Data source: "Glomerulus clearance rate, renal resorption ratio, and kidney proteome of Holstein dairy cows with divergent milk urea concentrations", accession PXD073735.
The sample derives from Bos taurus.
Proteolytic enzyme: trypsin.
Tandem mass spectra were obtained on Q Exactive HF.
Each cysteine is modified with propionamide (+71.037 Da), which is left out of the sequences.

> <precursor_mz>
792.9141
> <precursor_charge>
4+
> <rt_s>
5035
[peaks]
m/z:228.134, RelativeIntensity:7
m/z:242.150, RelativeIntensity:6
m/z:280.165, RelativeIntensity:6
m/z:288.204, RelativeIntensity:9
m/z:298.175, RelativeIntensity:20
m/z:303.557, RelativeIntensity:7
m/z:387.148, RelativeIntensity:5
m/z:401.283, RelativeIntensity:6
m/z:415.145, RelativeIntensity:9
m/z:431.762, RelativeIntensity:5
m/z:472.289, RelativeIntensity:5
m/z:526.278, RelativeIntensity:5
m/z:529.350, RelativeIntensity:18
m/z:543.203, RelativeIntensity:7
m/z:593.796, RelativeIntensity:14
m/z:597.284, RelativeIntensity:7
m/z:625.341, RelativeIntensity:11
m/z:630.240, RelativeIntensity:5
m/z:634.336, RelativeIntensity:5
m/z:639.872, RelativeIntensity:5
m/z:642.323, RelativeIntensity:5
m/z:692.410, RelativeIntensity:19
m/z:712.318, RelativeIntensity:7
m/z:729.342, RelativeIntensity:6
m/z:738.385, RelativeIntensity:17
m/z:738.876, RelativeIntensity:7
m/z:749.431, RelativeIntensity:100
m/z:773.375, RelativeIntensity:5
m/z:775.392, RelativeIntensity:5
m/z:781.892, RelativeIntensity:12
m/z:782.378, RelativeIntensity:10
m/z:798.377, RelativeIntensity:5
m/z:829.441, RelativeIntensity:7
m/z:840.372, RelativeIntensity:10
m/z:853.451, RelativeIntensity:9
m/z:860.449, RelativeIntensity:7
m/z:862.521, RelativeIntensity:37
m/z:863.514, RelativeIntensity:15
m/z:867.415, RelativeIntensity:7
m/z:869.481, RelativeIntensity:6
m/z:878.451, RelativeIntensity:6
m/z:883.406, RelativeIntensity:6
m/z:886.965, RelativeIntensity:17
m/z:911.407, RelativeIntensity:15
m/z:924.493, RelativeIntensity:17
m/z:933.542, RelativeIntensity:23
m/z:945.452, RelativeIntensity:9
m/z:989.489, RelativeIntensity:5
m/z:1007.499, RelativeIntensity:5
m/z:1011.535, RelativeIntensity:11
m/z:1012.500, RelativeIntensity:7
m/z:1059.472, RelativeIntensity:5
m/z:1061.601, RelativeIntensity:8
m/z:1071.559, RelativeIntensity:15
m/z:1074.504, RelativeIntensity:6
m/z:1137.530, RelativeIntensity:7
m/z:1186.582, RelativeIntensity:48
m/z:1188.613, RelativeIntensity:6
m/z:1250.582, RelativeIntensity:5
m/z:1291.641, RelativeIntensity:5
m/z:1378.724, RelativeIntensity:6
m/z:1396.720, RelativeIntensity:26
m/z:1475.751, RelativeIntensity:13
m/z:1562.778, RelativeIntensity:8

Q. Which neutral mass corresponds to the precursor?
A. Evaluating 4 × (m/z − 1.00728) gives 3167.627 Da.

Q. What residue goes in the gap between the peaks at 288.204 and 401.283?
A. The peaks are 113.079 apart, matching leucine or isoleucine (L/I) with residue mass 113.084.

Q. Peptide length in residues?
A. It contains 28 residues.

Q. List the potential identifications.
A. IQFHVLDAFDPLPISPSDDQALGYQLLR
P(correct): 99%

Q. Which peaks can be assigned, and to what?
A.
* 288.204 = y2 +LR
* 401.283 = y3 +L
* 529.350 = y4 +Q
* 692.410 = y5 +Y
* 749.431 = y6 +G
* 862.521 = y7 +L
* 431.762 = y7²⁺
* 933.542 = y8 +A
* 1061.601 = y9 +Q
* 1291.641 = y11 +DD
* 1378.724 = y12 +S
* 1475.751 = y13 +P
* 738.385 = y13²⁺
* 1562.778 = y14 +S
* 781.892 = y14²⁺
* 886.965 = y16²⁺ +PI
* 242.150 = b2 +IQ
* 526.278 = b4 +FH
* 625.341 = b5 +V
* 853.451 = b7 +LD
* 924.493 = b8 +A
* 1071.559 = b9 +F
* 1186.582 = b10 +D
* 593.796 = b10²⁺
* 642.323 = b11²⁺ +P
* 1396.720 = b12 +L
* 773.375 = y14-NH3²⁺
* 829.441 = y15-H2O²⁺
* 878.451 = y16-NH3²⁺
* 738.876 = b13-NH3²⁺
* 280.165 = int(PIS-H2O)
* 298.175 = int(PIS)
* 387.148 = int(SPSD)
* 415.145 = int(PSDD)
* 543.203 = int(PSDDQ)
* 597.284 = int(PISPSD)